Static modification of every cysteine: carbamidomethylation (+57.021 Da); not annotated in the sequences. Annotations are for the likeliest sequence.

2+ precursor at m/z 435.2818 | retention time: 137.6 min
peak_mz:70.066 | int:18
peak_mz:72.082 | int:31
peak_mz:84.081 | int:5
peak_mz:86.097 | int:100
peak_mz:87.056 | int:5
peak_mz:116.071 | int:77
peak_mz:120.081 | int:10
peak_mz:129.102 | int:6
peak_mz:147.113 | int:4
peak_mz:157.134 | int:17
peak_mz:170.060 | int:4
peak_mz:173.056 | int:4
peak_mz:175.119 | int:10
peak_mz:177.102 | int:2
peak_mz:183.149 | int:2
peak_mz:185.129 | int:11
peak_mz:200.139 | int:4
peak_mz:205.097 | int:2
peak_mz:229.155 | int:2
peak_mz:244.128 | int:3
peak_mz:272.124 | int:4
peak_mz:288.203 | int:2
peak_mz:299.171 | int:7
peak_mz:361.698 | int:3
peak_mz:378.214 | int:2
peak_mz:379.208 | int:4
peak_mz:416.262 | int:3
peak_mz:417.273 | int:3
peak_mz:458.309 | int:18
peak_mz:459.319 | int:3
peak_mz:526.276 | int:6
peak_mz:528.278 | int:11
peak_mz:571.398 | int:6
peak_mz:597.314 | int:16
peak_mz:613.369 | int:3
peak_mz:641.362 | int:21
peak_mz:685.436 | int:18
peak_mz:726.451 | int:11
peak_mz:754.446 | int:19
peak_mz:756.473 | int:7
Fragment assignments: 86.097 (immonium L/I); 87.056 (immonium N); 157.134 (a(2)); 175.119 (y(1)); 185.129 (b(2)); 288.203 (y(2)); 299.171 (b(3)); 458.309 (y(4)); 571.398 (y(5)); 685.436 (y(6)); 756.473 (y(7))
Rank 1: LANLGLLR (prob. 0.99)
Chemical formula: C39H72N12O10 | Calculated mass: 868.5494 Da | Precursor error: -0.4 ppm | Share of listed intensity explained: 41% | Bond coverage: 6 of 7 | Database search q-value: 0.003 | Neutral mass: 868.549 Da

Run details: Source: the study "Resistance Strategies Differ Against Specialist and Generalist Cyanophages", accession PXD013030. Recorded for this sample: organism: Synechococcus; treatment: cyanophage infection. Proteins were proteolysed with trypsin. Which instrument and fragmentation? Q Exactive and HCD.